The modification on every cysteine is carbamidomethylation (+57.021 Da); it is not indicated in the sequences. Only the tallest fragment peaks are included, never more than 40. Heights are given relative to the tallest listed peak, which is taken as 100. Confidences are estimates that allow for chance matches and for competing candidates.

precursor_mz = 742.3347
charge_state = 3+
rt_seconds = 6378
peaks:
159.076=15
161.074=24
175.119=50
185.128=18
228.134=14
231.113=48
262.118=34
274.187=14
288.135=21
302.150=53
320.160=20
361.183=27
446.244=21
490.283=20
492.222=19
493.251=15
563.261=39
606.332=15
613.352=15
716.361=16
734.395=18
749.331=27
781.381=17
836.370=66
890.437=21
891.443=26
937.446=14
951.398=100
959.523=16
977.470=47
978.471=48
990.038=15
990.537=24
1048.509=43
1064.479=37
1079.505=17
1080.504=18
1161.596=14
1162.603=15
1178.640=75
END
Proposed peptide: GMYDEAENHPFSIQIGNFR
Probability correct: 90%
Mods: none; Formula: C98H141N27O31S; Bond coverage: 6 of 18; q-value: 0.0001; Protein: Transcriptional regulator, LacI family (SPOA0336, Q5LKP5); Organism: Ruegeria pomeroyi; Observed mass: 2223.982 Da
Interpreted peaks: {"y(1)": 175.12, "y(4)": 493.25, "y(5)": 606.33, "y(6)": 734.40, "y(10)": 1178.64, "y(16)++": 937.45, "y(10)-NH3": 1161.60, "a(2)": 161.07, "y(10)-NH3 13C": 1162.60}

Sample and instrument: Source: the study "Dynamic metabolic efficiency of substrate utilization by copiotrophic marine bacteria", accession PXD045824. Species listed for the study: Alteromonas macleodii and Ruegeria pomeroyi DSS-3. Experimental condition: strain: DSS-3; material: cells; medium: glucose + acetate. Proteolysis was carried out with trypsin. Instrument = Orbitrap Fusion.